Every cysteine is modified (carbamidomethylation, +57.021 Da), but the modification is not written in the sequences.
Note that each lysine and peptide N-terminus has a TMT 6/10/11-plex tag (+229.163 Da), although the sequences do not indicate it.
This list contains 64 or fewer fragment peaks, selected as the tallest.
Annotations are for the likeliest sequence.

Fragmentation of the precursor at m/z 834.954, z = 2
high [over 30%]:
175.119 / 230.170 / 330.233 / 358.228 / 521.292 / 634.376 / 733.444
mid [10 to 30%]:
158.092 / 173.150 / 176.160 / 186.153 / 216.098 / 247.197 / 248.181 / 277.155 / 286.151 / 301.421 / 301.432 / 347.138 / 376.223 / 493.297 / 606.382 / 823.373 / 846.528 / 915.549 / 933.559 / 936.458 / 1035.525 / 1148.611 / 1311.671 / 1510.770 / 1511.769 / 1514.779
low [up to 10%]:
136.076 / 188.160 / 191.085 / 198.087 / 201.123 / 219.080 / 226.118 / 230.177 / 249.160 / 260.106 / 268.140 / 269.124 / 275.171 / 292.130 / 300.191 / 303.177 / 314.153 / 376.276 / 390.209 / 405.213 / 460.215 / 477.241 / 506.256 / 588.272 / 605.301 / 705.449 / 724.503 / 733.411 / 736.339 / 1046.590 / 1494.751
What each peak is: 175.119 (y1) | 303.177 (y2) | 390.209 (y3) | 477.241 (y4) | 605.301 (y5) | 736.339 (y6) | 823.373 (y7) | 936.458 (y8) | 1035.525 (y9) | 1148.611 (y10) | 1311.671 (y11) | 358.228 (b1) | 521.292 (b2) | 634.376 (b3) | 733.444 (b4) | 846.528 (b5) | 933.559 (b6) | 158.092 (y1-NH3) | 286.151 (y2-NH3) | 460.215 (y4-NH3) | 588.272 (y5-NH3) | 915.549 (b6-H2O) | 1046.590 (b7-H2O) | 330.233 (a1) | 493.297 (a2) | 606.382 (a3) | 705.449 (a4) | 191.085 (internal SM-CO) | 198.087 (internal QS-H2O) | 201.123 (internal LS) | 216.098 (internal QS) | 219.080 (internal SM) | 249.160 (internal YL-CO) | 260.106 (internal MQ) | 277.155 (internal YL) | 300.191 (internal VLS) | 347.138 (internal SMQ) | 376.223 (internal YLV) | 136.076 (imm Y) | 230.170 (whole tag)
Leading candidate: QYLVLSMQSSQR (very strong)
Modifications: only the fixed ones; Formula: C69[13C]4H122N19[15N]O22S; Calculated mass: 1667.8868 Da; Matched intensity: 76%; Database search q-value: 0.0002; Observed mass: 1667.893 Da

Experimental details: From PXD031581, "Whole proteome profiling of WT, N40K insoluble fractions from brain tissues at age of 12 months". Taxon: Mus musculus. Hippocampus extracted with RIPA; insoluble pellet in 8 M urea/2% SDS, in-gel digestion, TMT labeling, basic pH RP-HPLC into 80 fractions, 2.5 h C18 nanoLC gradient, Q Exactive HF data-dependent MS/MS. Sample details: run type: fraction series; material: hippocampus; time: 12 months of age; extract: RIPA-insoluble fraction (8 M urea, 2% SDS); tmt mix: wild type and N40K transgenic; fraction: 30. Protein digestion was performed with trypsin. Data were collected with HCD fragmentation on Q Exactive HF.